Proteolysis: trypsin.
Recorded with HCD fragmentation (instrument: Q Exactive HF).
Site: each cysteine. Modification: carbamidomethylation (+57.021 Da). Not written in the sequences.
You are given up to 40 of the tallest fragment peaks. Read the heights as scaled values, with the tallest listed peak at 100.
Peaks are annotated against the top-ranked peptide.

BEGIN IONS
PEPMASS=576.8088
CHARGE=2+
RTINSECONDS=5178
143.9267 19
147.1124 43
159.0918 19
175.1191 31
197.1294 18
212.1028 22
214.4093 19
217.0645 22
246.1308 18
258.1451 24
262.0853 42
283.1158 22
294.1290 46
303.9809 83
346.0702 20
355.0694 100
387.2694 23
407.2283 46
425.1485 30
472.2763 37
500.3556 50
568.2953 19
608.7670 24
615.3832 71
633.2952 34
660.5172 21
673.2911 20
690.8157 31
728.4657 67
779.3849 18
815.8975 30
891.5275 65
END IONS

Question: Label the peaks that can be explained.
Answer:
ion	m/z
y1	175.1191
y3	387.2694
y4	500.3556
y5	615.3832
y6	728.4657
y7	891.5275
b2	262.0853
b3	425.1485
prec-NH3++	568.2953

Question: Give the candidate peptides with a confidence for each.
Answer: M(+15.99)NYLDILVR
Probability correct: 99%

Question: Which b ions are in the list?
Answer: b2 and b3.